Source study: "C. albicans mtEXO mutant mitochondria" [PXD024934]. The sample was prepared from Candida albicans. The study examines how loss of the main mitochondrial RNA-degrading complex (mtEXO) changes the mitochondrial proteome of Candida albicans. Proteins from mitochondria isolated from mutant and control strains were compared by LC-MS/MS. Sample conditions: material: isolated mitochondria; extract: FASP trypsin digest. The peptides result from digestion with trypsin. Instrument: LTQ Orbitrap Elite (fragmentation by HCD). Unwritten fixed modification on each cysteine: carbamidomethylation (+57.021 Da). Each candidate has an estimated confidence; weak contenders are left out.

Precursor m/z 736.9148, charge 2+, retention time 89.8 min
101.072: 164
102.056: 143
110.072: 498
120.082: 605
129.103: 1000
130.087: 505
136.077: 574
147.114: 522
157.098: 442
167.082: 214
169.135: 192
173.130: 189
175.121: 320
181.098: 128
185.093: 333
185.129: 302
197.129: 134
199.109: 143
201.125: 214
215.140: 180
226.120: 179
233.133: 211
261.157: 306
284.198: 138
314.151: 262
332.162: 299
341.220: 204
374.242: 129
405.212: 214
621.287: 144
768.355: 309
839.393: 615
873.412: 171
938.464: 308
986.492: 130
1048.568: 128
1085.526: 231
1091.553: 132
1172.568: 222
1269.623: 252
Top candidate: ISSGDYHLLLLNK [99%]
Modified residues: none
Monoisotopic mass: 1471.8035 Da
Protein's organism: Candida albicans
What each peak is: 110.072: immonium H, 129.103: y1-18, 130.087: y1-17, 136.077: immonium Y, 147.114: y1, 173.130: a2, 201.125: b2, 261.157: y2, 341.220: internal LLN, 374.242: y3, 873.412: b8, 986.492: b9